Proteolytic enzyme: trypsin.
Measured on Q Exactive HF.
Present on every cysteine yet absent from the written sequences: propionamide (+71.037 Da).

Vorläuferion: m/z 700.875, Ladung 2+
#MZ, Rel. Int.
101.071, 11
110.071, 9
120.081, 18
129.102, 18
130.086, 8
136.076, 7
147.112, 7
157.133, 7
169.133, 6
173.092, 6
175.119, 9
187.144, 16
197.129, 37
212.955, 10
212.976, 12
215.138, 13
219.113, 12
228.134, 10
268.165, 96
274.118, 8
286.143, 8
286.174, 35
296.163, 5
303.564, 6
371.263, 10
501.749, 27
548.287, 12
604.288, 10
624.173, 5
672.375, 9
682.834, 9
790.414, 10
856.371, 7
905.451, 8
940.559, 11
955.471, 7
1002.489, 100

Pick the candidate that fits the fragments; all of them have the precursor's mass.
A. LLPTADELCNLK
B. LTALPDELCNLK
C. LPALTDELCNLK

The answer is B. b and y ions matched to peaks: 4 for A, 8 for B and 4 for C.

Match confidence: secure, 99%
Assignments:
* 147.112 = y1
* 548.287 = y4
* 790.414 = y6
* 905.451 = y7
* 1002.489 = y8
* 501.749 = y8++
* 215.138 = b2
* 286.174 = b3
* 129.102 = y1-H2O
* 130.086 = y1-NH3
* 197.129 = b2-H2O
* 268.165 = b3-H2O
* 187.144 = a2
* 173.092 = TA internal
* 228.134 = NL internal